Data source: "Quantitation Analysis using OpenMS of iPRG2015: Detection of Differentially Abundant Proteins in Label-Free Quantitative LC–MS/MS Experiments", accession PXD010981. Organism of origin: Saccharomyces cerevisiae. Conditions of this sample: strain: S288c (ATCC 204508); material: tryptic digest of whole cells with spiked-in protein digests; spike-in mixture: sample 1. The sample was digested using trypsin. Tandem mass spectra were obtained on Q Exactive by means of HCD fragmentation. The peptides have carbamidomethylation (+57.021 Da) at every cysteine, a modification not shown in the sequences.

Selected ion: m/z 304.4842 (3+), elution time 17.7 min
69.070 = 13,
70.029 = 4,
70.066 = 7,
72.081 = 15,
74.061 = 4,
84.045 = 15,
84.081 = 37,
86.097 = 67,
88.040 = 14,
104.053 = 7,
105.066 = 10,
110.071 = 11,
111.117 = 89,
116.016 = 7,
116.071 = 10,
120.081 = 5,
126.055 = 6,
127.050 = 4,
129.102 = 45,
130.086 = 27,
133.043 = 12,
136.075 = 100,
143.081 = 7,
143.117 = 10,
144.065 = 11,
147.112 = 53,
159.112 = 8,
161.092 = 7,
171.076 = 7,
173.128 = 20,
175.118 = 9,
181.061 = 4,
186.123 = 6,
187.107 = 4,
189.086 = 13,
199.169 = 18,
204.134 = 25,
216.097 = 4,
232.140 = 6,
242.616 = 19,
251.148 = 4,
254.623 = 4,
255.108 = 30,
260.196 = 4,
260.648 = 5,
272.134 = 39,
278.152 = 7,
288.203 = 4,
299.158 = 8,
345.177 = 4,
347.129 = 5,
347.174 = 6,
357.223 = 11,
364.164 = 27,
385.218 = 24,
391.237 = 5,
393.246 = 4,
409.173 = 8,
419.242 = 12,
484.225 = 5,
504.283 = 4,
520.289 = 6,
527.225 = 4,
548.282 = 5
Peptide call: DRLYCGK
Assignment confidence: 0.99
Molecular formula: C38H62N12O12S | Calculated monoisotopic mass: 910.4331 Da | Mass error: -2.5 ppm | Bond coverage: 5 of 6 | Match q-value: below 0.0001 | Measured neutral mass: 910.431 Da
What each peak is: 136.08 is imm(Y), 86.10 is imm(L/I), 147.11 is y1, 129.10 is y1-H2O, 272.13 is b2, 84.08 is imm(K-NH3), 255.11 is b2-NH3, 130.09 is y1-NH3, 364.16 is y3, 204.13 is y2, 385.22 is b3, 88.04 is a1, 133.04 is imm(C(cam)), 357.22 is a3, 186.12 is y2-H2O, 520.29 is a4, 548.28 is b4, 527.23 is y4, 187.11 is y2-NH3, 74.06 is y1 2+